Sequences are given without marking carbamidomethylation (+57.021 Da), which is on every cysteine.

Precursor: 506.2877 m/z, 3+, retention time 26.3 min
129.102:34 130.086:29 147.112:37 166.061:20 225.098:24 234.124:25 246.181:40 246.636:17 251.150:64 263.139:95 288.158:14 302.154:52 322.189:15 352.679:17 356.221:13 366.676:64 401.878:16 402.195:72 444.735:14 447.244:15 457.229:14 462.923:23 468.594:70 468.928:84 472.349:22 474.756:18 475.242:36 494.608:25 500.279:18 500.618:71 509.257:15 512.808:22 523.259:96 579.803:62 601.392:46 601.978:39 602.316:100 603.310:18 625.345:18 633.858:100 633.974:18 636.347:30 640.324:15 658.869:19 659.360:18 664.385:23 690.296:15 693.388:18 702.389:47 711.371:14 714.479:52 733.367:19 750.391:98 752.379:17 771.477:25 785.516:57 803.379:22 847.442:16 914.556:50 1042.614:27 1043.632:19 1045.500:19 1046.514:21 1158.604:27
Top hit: LHSHQEALELLVK (prob. 99%)
Explained intensity: 65% | Bonds covered: 11 of 12 | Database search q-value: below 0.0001 | Source protein: Enolase (eno, A0A0D8FVC8) | Cleavage: one end was not made by the enzyme
Explained peaks: 129.10 is y1-18, 130.09 is y1-17, 147.11 is y1, 225.10 is internal-HS, 246.18 is y2, 251.15 is b2, 302.15 is b5^2, 356.22 is internal-LEL, 366.68 is b6^2, 402.20 is b7^2, 447.24 is a4, 457.23 is b4-18, 468.59 is y12^3, 468.93 is y12^3+i, 472.35 is y4, 475.24 is b4, 500.28 is prec-18^3, 500.62 is prec-17^3, 512.81 is y9-18^2, 523.26 is b9^2, 579.80 is b10^2, 601.39 is y5, 603.31 is b5, 625.35 is y11-17^2, 633.86 is y11^2, 636.35 is b11^2, 693.39 is y12-18^2, 702.39 is y12^2, 714.48 is y6, 785.52 is y7, 803.38 is b7, 914.56 is y8, 1042.61 is y9, 1045.50 is b9, 1158.60 is b10

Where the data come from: Biological source: Ferrimicrobium acidiphilum DSM 19497. Conditions of this sample: strain: DSM 19497; material: cells. Proteins were subjected to digestion with trypsin. The measurements used Orbitrap Fusion as the mass spectrometer and HCD for fragmentation.